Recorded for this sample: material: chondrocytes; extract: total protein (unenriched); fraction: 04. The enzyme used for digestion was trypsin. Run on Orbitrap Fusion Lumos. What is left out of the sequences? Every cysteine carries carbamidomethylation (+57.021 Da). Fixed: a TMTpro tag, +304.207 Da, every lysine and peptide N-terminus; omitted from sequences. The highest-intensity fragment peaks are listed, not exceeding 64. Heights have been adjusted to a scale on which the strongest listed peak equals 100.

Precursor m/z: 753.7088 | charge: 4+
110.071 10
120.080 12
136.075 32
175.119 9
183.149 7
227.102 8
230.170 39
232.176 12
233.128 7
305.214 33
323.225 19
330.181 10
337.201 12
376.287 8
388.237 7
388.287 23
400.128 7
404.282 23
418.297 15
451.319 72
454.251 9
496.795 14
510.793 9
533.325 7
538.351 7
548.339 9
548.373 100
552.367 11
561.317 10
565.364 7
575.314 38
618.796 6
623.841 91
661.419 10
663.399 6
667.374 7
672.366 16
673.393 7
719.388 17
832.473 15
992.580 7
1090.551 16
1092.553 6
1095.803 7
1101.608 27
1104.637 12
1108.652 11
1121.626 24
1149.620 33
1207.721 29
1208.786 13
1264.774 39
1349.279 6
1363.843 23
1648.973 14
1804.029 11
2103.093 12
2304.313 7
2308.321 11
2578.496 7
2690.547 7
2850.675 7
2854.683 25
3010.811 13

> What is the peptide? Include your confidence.
#1 VEGEIKVPEVDIKDPK (very strong)

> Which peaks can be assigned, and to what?
548.37 (y2); 451.32 (y1); 1264.77 (b6); 305.21 (cleaved tag); 404.28 (b1); 1363.84 (b7); 719.39 (b4); 832.47 (b5); 1648.97 (y9); 1208.79 (y5); 1804.03 (b11); 661.42 (internal-DIK); 376.29 (a1); 533.33 (b2); 663.40 (y3)

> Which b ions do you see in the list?
b1, b2, b4, b5, b6, b7 and b11.

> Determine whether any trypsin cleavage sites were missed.
Yes: after K6 and K13 (2 in all).

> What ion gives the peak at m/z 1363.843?
For m/z 1363.843, the assignment is b7: the first 7 residues (VEGEIKV), charge 1+.

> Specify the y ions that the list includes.
y1, y2, y3, y5 and y9.